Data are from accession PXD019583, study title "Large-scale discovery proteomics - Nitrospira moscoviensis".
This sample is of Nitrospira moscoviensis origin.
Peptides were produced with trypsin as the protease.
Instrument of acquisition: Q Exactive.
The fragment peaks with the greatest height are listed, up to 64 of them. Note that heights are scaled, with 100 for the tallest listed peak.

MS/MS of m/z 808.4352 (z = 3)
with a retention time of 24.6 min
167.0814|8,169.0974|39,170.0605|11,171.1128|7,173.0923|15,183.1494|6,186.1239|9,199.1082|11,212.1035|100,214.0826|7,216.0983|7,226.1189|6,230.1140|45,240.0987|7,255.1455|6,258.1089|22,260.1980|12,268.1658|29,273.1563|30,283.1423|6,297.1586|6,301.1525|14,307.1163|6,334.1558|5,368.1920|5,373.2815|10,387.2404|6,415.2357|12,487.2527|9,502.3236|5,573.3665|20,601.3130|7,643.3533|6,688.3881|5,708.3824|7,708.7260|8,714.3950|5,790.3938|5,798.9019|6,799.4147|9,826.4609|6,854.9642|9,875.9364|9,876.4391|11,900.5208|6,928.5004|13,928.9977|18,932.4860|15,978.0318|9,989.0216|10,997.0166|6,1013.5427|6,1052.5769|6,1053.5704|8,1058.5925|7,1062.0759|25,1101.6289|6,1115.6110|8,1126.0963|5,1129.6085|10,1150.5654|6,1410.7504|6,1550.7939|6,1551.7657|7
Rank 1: ATGAPAVFWLNKDRAHDAELIK, probability 99%
Mods: none
Chemical formula: C110H171N31O31
Theoretical neutral mass: 2422.2757 Da
Mass error: +3.3 ppm
Bonds covered: 13 of 21
Protein: Isocitrate dehydrogenase [NADP] (idh, A0A0K2G8E9)
Species: Nitrospira moscoviensis
Neutral mass: 2422.284 Da
Peak identities: {"169.0974": "AP internal", "171.1128": "AV internal", "173.0923": "b_2", "212.1035": "b_3-H2O", "226.1189": "GAP internal", "230.1140": "b_3", "260.1980": "y_2", "268.1658": "PAV internal", "273.1563": "a_4", "283.1423": "b_4-H2O", "297.1586": "GAPA internal", "301.1525": "b_4", "334.1558": "FW internal", "373.2815": "y_3", "415.2357": "PAVF internal", "502.3236": "y_4", "573.3665": "y_5", "601.3130": "PAVFW internal", "688.3881": "y_6", "714.3950": "PAVFWL internal", "854.9642": "y_14^2", "928.5004": "y_15^2", "928.9977": "y_15^2 isotope", "978.0318": "y_16^2", "1013.5427": "y_17^2", "1052.5769": "y_9", "1053.5704": "y_18-NH3^2", "1062.0759": "y_18^2", "1126.0963": "y_20^2"}